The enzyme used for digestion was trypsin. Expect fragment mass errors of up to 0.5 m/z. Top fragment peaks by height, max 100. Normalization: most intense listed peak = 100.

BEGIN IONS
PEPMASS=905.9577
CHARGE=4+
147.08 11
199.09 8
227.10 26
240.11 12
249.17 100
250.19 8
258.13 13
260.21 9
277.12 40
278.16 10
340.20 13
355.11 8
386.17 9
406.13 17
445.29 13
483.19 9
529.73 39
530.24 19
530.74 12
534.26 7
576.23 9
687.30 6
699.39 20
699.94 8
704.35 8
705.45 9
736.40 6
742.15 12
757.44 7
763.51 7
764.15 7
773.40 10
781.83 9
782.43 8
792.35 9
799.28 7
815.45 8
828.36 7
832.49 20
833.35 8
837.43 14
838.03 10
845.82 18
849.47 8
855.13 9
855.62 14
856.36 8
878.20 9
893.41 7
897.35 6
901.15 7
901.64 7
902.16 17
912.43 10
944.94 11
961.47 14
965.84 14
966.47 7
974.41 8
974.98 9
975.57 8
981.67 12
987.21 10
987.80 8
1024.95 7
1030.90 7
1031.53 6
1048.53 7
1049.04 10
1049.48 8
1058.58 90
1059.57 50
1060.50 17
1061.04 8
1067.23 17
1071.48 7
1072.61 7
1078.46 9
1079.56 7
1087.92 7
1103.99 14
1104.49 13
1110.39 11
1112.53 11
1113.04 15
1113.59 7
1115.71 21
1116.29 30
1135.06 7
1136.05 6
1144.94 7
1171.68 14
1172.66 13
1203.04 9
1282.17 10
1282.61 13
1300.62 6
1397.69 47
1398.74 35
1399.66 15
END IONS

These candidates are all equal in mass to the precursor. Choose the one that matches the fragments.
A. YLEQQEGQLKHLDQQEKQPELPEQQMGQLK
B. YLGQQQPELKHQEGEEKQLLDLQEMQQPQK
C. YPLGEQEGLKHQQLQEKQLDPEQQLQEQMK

Answer: A

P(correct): 99%
Peak labels:
- 249.17: a2
- 1058.58: y9
- 1059.57: y9 isotope
- 1397.69: y12
- 277.12: b2
- 529.73: y9++
- 1398.74: y12 isotope
- 832.49: y7
- 699.39: y12++ or b17+++
- 406.13: b3
- 1113.04: b18++
- 1171.68: y10
- 961.47: y8
- 1172.66: y10 isotope
- 445.29: y4
- 147.08: y1
- 773.40: b6-H2O
- 1282.17: b21++
- 1203.04: y20++
- 260.21: y2
- 576.23: y5
- 975.57: b16-H2O++
- 815.45: y7-NH3
- 833.35: y7 isotope
- 704.35: y6
- 534.26: b4
- 901.64: p-H2O++++
- 1071.48: b9-H2O
- 1048.53: b17++
- 687.30: y6-NH3
- 1300.62: y11